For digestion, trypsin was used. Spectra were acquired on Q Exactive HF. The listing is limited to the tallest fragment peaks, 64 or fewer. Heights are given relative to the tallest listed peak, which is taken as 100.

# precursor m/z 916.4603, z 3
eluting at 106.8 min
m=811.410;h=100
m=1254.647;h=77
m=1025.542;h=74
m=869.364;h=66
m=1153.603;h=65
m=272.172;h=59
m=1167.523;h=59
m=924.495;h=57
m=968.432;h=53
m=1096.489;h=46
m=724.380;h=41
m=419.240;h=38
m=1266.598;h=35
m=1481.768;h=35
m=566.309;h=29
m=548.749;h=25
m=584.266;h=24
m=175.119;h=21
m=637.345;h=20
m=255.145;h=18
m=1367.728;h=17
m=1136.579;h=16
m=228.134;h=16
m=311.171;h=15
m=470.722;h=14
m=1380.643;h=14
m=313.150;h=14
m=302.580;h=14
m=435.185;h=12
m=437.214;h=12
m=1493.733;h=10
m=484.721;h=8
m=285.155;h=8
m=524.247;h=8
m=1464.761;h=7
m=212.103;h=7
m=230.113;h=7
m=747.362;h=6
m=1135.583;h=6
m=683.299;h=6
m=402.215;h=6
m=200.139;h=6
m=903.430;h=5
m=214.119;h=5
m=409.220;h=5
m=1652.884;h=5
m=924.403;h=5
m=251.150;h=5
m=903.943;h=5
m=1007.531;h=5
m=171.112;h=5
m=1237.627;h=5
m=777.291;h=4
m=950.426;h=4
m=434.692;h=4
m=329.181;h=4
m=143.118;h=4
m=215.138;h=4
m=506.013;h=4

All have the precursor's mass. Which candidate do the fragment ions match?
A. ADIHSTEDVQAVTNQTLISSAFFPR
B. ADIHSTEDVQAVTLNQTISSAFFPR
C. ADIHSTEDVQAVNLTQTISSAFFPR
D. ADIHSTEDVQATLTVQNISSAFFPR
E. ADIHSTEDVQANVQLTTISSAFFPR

Best fit: C

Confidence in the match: 99%
Annotation:
ion	m/z
internal-AV-CO	143.118
internal-AV	171.112
y1	175.119
internal-VQ-CO	200.139
internal-TQ-H2O	212.103
internal-VN	214.119
internal-LT	215.138
internal-VQ	228.134
internal-TQ	230.113
internal-IH	251.150
y2-NH3	255.145
y2	272.172
internal-AVN	285.155
internal-NLT-H2O	311.171
b6++	313.150
internal-NLT	329.181
y3-NH3	402.215
a4	409.220
y3	419.240
b8++	435.185
b4	437.214
b9++	484.721
b5	524.247
b10++	548.749
y4	566.309
b11++	584.266
y5	637.345
y6	724.380
b14++	747.362
y7	811.410
b8	869.364
b17-H2O++	903.430
y8	924.495
b9-H2O	950.426
b9	968.432
y9-H2O	1007.531
y9	1025.542
b10	1096.489
y10-H2O	1135.583
y10-NH3	1136.579
y10	1153.603
b11	1167.523
y11-NH3	1237.627
y11	1254.647
b12	1266.598
y12	1367.728
b13	1380.643
y13-NH3	1464.761
y13	1481.768
b14	1493.733